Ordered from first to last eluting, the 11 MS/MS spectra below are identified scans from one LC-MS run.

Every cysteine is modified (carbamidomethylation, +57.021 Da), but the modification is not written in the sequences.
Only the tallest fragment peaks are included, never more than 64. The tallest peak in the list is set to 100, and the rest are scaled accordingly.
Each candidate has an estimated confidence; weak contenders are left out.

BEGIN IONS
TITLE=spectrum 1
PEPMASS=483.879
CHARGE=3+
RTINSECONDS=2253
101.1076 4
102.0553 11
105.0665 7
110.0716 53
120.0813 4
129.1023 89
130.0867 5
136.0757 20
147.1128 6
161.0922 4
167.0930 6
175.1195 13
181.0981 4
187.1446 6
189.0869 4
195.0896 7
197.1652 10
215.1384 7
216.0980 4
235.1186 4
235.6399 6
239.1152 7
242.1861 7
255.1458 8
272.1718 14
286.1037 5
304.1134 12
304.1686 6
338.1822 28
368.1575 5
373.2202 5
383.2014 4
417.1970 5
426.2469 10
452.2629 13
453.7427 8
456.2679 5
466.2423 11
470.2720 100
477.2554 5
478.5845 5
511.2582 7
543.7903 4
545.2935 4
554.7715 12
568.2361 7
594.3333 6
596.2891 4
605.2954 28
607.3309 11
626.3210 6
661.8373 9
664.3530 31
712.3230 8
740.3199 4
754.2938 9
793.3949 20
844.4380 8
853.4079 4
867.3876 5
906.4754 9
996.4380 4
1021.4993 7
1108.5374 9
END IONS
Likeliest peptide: SQTHELGEDDYR - confident, 99%
Mods: none; Elemental formula: C59H88N18O25
Marked peaks:
175.1195 y1 +R
338.1822 y2 +Y
568.2361 y4 +DD
754.2938 y6 +GE
867.3876 y7 +L
996.4380 y8 +E
216.0980 b2 +SQ
102.0553 E immonium
110.0716 H immonium
136.0757 Y immonium

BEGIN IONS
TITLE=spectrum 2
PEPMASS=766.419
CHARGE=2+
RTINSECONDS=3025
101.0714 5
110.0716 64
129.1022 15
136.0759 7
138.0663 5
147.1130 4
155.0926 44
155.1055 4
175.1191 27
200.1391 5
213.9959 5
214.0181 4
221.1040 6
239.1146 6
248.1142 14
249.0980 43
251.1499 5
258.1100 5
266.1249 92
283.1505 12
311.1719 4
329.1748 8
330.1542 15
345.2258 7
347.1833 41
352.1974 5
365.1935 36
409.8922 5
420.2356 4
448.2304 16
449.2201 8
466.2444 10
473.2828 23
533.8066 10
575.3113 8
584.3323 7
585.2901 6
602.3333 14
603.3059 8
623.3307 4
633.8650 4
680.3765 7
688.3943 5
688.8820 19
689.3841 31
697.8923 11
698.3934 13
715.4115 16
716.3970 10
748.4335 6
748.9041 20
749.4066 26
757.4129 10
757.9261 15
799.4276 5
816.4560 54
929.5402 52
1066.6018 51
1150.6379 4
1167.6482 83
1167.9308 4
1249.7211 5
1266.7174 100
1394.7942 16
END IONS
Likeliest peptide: HQVTHITLEQGIR - confident, 99%
Mods: none; Elemental formula: C66H110N22O20
Marked peaks:
175.1191 y1 +R
345.2258 y3 +GI
473.2828 y4 +Q
602.3333 y5 +E
715.4115 y6 +L
816.4560 y7 +T
929.5402 y8 +I
1066.6018 y9 +H
533.8066 y9(2+)
1167.6482 y10 +T
584.3323 y10(2+)
1266.7174 y11 +V
633.8650 y11(2+)
1394.7942 y12 +Q
697.8923 y12(2+)
266.1249 b2 +HQ
365.1935 b3 +V
466.2444 b4 +T
603.3059 b5 +H
716.3970 b6 +I
698.3934 y6-NH3
1150.6379 y10-NH3
688.8820 y12-H2O(2+)
689.3841 y12-NH3(2+)
248.1142 b2-H2O
249.0980 b2-NH3
347.1833 b3-H2O
448.2304 b4-H2O
449.2201 b4-NH3
585.2901 b5-H2O
799.4276 b7-H2O
688.3943 a6
757.4129 prec-H2O(2+)
221.1040 TH-H2O internal
239.1146 TH internal
251.1499 HI internal
258.1100 EQ internal
352.1974 THI internal
101.0714 Q immonium
110.0716 H immonium

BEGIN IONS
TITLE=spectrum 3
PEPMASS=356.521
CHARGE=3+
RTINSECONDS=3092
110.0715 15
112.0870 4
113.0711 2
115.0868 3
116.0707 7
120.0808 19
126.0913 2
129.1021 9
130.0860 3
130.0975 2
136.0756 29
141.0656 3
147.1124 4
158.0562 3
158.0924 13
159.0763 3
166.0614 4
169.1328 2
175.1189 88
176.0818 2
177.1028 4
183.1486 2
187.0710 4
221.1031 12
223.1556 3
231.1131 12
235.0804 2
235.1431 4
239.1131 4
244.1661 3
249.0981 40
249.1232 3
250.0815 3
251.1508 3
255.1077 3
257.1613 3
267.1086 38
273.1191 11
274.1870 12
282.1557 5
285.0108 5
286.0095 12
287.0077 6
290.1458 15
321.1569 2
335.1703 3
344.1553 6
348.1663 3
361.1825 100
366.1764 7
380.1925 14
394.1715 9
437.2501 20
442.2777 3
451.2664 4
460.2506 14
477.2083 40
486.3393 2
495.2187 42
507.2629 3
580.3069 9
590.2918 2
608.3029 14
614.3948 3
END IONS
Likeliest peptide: EHIDLVADR - confident, 99%
Mods: none; Elemental formula: C45H74N14O16
Marked peaks:
175.1189 y1 +R
290.1458 y2 +D
361.1825 y3 +A
460.2506 y4 +V
267.1086 b2 +EH
380.1925 b3 +I
495.2187 b4 +D
608.3029 b5 +L
158.0924 y1-NH3
273.1191 y2-NH3
344.1553 y3-NH3
249.0981 b2-H2O
477.2083 b4-H2O
590.2918 b5-H2O
239.1131 a2
580.3069 a5
159.0763 AD-CO internal
187.0710 AD internal
223.1556 HI-CO internal
251.1508 HI internal
366.1764 HID internal
110.0715 H immonium
112.0870 R-NH3 immonium

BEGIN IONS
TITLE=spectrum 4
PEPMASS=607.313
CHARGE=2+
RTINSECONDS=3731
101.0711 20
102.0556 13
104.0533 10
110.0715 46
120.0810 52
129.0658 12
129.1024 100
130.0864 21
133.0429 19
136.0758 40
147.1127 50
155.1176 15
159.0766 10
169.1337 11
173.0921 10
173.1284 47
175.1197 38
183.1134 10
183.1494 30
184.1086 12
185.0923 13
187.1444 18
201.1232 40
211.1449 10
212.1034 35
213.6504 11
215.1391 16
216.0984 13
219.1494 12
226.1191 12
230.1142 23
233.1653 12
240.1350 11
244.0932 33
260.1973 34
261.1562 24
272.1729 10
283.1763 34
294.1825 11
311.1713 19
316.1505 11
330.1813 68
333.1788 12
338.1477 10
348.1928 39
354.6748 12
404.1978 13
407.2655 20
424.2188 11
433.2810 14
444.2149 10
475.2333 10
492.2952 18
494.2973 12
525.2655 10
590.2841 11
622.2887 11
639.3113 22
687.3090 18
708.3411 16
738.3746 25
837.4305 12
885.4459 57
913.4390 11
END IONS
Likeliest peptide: AGTVFVNTYNK - confident, 99%
Mods: none; Elemental formula: C55H84N14O17
Marked peaks:
147.1127 y1 +K
261.1562 y2 +N
424.2188 y3 +Y
525.2655 y4 +T
639.3113 y5 +N
738.3746 y6 +V
885.4459 y7 +F
129.0658 b2 +AG
230.1142 b3 +T
129.1024 y1-H2O
130.0864 y1-NH3
622.2887 y5-NH3
212.1034 b3-H2O
311.1713 b4-H2O
101.0711 a2
330.1813 TVF-H2O internal
348.1928 TVF internal
120.0810 F immonium
136.0758 Y immonium

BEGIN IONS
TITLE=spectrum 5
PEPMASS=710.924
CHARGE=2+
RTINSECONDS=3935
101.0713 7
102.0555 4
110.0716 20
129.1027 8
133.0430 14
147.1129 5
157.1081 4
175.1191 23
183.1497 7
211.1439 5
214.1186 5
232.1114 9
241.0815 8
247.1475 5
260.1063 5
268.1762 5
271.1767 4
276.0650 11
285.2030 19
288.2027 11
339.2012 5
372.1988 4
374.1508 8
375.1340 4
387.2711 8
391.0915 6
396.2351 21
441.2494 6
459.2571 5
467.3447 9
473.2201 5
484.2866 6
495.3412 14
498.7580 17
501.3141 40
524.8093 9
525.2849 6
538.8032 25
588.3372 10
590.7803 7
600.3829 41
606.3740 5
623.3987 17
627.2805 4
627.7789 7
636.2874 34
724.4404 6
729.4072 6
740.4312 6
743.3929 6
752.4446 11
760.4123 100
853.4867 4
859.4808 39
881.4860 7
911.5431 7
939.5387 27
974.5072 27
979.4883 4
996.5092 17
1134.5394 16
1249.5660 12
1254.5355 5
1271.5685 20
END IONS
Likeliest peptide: TNRPFLPIHVVK - fairly confident, 90%
Mods: none; Elemental formula: C67H109N19O15
Marked peaks:
147.1129 y1 +K
372.1988 b3 +TNR
729.4072 b6 +PFL
939.5387 b8 +PI
538.8032 b9(2+) +H
588.3372 b10(2+) +V
129.1027 y1-H2O
911.5431 a8
110.0716 H immonium

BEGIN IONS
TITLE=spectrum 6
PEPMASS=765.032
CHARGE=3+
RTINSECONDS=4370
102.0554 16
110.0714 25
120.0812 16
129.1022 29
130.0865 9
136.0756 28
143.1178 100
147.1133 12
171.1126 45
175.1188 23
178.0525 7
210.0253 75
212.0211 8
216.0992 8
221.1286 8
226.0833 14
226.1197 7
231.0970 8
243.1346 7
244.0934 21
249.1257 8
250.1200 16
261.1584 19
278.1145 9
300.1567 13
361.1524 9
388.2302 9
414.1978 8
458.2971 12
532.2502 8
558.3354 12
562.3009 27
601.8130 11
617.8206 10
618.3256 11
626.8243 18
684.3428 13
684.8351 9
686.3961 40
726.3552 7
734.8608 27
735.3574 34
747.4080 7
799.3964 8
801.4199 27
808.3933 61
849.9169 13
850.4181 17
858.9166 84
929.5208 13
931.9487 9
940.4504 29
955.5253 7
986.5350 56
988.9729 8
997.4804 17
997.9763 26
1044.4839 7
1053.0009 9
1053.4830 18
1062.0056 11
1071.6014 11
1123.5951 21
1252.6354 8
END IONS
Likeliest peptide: GLENYTFTDEHGKDQGLNVR - confident, 99%
Mods: none; Elemental formula: C98H149N29O35
Marked peaks:
175.1188 y1 +R
388.2302 y3 +NV
558.3354 y5 +GL
686.3961 y6 +Q
801.4199 y7 +D
929.5208 y8 +K
986.5350 y9 +G
1123.5951 y10 +H
562.3009 y10(2+)
1252.6354 y11 +E
626.8243 y11(2+)
684.3428 y12(2+) +D
734.8608 y13(2+) +T
808.3933 y14(2+) +F
858.9166 y15(2+) +T
940.4504 y16(2+) +Y
997.4804 y17(2+) +N
171.1126 b2 +GL
300.1567 b3 +E
414.1978 b4 +N
617.8206 y11-H2O(2+)
799.3964 y14-H2O(2+)
849.9169 y15-H2O(2+)
1053.4830 y18-NH3(2+)
143.1178 a2
216.0992 EN-CO internal
226.0833 EN-H2O internal
243.1346 LE internal
244.0934 EN internal
250.1200 NY-CO internal
278.1145 NY internal
102.0554 E immonium
110.0714 H immonium
120.0812 F immonium
136.0756 Y immonium
618.3256 y11-H2O(2+) M+1
735.3574 y13(2+) M+1
850.4181 y15-H2O(2+) M+1
997.9763 y17(2+) M+1

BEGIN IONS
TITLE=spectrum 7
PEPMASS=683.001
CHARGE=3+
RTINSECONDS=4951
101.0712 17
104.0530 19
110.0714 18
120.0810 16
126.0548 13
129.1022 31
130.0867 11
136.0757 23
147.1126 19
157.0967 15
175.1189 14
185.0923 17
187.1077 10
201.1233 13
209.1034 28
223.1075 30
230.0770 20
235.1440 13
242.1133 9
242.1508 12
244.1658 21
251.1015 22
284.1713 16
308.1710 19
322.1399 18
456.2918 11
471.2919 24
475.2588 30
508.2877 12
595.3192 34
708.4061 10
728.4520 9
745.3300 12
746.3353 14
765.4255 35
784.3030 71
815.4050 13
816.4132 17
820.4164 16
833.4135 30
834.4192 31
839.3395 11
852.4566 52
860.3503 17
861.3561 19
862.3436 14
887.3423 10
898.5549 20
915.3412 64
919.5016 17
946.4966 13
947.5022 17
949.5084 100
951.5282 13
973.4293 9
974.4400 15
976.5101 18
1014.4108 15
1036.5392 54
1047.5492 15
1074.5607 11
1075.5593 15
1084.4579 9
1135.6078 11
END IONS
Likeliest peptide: DIRYPTSIQLDGSDAMHK - fairly confident, 90%
Mods: none; Elemental formula: C87H139N25O30S
Marked peaks:
147.1126 y1 +K
284.1713 y2 +H
745.3300 y7
860.3503 y8 +D
973.4293 y9 +L
833.4135 b7
946.4966 b8 +I
1074.5607 b9 +Q
129.1022 y1-H2O
130.0867 y1-NH3
815.4050 b7-H2O
201.1233 a2
101.0712 Q immonium
104.0530 M immonium
110.0714 H immonium
136.0757 Y immonium
834.4192 b7 M+1

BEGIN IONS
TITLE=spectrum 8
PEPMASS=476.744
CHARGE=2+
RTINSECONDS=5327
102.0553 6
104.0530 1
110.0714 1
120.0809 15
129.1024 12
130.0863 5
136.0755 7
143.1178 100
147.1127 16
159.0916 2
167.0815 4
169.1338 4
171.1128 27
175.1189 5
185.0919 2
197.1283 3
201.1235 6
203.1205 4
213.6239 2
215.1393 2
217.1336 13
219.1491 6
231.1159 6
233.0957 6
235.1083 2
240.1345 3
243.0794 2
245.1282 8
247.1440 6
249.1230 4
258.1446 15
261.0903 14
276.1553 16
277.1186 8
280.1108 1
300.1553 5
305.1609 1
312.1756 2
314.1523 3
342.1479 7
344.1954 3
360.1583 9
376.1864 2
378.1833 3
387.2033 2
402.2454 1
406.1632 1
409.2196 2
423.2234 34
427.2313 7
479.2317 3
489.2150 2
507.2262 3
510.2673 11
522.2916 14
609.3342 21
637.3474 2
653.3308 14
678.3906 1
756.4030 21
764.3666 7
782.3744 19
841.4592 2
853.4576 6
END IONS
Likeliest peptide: GLEMVFEK - confident, 99%
Mods: none; Elemental formula: C43H69N9O13S
Marked peaks:
147.1127 y1 +K
276.1553 y2 +E
423.2234 y3 +F
522.2916 y4 +V
653.3308 y5 +M
782.3744 y6 +E
171.1128 b2 +GL
300.1553 b3 +E
129.1024 y1-H2O
130.0863 y1-NH3
258.1446 y2-H2O
764.3666 y6-H2O
143.1178 a2
203.1205 MV-CO internal
219.1491 VF-CO internal
231.1159 MV internal
233.0957 EM-CO internal
243.0794 EM-H2O internal
247.1440 VF internal
249.1230 FE-CO internal
261.0903 EM internal
277.1186 FE internal
342.1479 EMV-H2O internal
360.1583 EMV internal
376.1864 VFE internal
378.1833 MVF internal
507.2262 EMVF internal
102.0553 E immonium
104.0530 M immonium
120.0809 F immonium

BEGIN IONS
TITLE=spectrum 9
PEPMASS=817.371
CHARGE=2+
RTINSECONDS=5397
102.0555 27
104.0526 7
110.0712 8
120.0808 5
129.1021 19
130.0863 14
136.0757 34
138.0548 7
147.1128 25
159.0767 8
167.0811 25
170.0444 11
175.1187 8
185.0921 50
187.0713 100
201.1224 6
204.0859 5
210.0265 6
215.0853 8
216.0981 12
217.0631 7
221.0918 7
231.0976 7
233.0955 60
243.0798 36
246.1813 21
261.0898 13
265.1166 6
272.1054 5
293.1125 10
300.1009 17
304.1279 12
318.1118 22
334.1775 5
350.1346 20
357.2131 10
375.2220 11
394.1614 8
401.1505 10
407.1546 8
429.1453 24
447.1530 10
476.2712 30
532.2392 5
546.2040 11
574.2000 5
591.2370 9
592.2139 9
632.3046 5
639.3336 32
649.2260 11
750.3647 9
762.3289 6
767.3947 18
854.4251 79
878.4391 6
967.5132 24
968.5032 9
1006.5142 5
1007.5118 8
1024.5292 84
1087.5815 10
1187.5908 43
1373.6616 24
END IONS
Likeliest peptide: EMGEYGLSQYTEVK - confident, 99%
Mods: none; Elemental formula: C71H108N16O26S
Marked peaks:
147.1128 y1 +K
246.1813 y2 +V
375.2220 y3 +E
476.2712 y4 +T
639.3336 y5 +Y
767.3947 y6 +Q
854.4251 y7 +S
967.5132 y8 +L
1024.5292 y9 +G
1187.5908 y10 +Y
1373.6616 y12 +GE
261.0898 b2 +EM
318.1118 b3 +G
447.1530 b4 +E
129.1021 y1-H2O
130.0863 y1-NH3
357.2131 y3-H2O
750.3647 y6-NH3
1006.5142 y9-H2O
1007.5118 y9-NH3
243.0798 b2-H2O
300.1009 b3-H2O
429.1453 b4-H2O
649.2260 b6-H2O
102.0555 a1
233.0955 a2
159.0767 GE-CO internal
187.0713 GE internal
201.1224 LS internal
216.0981 SQ internal
221.0918 YG internal
231.0976 TE internal
265.1166 YT internal
293.1125 EY internal
334.1775 YGL internal
350.1346 GEY internal
394.1614 YTE internal
407.1546 GEYG internal
104.0526 M immonium
136.0757 Y immonium

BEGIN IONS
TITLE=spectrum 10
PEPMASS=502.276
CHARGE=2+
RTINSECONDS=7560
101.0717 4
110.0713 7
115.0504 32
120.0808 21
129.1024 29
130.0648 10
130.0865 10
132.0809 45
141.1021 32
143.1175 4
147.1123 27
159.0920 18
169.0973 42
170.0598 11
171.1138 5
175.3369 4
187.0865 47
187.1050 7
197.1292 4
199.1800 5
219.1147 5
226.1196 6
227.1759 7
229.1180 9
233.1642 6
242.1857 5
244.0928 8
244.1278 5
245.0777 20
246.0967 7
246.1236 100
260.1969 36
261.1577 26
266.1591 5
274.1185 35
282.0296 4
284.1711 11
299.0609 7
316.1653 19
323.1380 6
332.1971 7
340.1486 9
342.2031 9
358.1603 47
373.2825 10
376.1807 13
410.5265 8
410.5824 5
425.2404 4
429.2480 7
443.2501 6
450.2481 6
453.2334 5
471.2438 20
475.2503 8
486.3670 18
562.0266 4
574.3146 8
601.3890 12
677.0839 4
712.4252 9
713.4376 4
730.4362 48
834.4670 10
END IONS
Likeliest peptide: SWEDLLLK - confident, 99%
Mods: none; Elemental formula: C47H74N10O14
Marked peaks:
147.1123 y1 +K
260.1969 y2 +L
373.2825 y3 +L
486.3670 y4 +L
601.3890 y5 +D
730.4362 y6 +E
274.1185 b2 +SW
129.1024 y1-H2O
130.0865 y1-NH3
242.1857 y2-H2O
712.4252 y6-H2O
450.2481 y7-NH3(2+)
246.1236 a2
340.1486 EDL-H2O internal
342.2031 DLL internal
358.1603 EDL internal
471.2438 EDLL internal
159.0920 W immonium

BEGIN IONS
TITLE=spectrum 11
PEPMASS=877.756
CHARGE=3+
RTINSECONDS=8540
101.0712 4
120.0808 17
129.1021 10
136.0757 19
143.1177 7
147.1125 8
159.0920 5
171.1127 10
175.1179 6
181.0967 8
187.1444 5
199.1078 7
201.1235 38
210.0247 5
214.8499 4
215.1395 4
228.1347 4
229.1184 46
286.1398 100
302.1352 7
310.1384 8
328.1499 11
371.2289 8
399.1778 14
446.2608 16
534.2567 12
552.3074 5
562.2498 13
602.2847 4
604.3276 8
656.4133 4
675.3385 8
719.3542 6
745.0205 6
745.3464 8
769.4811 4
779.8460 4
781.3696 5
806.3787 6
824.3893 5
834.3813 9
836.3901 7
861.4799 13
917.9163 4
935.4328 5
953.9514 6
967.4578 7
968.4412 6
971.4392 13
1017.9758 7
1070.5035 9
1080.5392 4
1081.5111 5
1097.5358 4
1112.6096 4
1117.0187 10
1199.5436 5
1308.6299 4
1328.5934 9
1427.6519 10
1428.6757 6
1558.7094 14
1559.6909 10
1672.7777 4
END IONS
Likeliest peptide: DLGLPTEAYIMVEEVHDDGTPTTK - confident, 99%
Mods: none; Elemental formula: C114H179N27O42S
Marked peaks:
147.1125 y1 +K
446.2608 y4 +PTT
604.3276 y6 +GT
719.3542 y7 +D
834.3813 y8 +D
971.4392 y9 +H
1070.5035 y10 +V
1199.5436 y11 +E
1328.5934 y12 +E
1427.6519 y13 +V
1558.7094 y14 +M
779.8460 y14(2+)
836.3901 y15(2+) +I
917.9163 y16(2+) +Y
1017.9758 y18(2+) +EA
1117.0187 y20(2+) +PT
229.1184 b2 +DL
286.1398 b3 +G
129.1021 y1-H2O
201.1235 a2
143.1177 LG-CO internal
171.1127 LG internal
181.0967 PT-H2O internal
199.1078 PT internal
302.1352 TEA internal
310.1384 PTE-H2O internal
328.1499 PTE internal
562.2498 PTEAY internal
136.0757 Y immonium

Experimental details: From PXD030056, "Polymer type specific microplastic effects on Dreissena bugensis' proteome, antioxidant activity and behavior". The sample originates from Dreissena rostriformis bugensis. The sample: material: digestive gland. For digestion, trypsin was used. Data acquired on Q Exactive HF-X.